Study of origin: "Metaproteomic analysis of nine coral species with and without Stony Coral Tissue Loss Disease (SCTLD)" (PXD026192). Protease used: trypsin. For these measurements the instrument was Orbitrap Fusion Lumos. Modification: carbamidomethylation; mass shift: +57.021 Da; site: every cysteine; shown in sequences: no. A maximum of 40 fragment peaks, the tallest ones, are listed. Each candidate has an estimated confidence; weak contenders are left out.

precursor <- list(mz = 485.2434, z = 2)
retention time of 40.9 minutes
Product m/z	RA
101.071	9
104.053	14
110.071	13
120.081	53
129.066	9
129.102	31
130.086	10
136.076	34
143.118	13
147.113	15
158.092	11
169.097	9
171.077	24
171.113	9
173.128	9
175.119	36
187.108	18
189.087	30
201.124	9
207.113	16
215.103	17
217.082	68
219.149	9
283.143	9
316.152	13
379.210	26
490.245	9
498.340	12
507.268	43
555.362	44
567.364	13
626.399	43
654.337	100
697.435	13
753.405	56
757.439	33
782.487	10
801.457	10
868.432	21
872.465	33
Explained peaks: 175.12: y1 +R | 379.21: y3 +GF | 507.27: y4 +Q | 654.34: y5 +F | 753.41: y6 +V | 868.43: y7 +D | 217.08: b2 +TD | 316.15: b3 +V | 158.09: y1-NH3 | 490.25: y4-NH3 | 189.09: a2 | 187.11: int DV-CO | 215.10: int DV | 101.07: imm(Q) | 120.08: imm(F)
Candidates, best first:
1. TDVFQGFR | almost certain, 99%
Modifications: none; Explained intensity: 53%; Order not fixed by the main ion series: G6-F7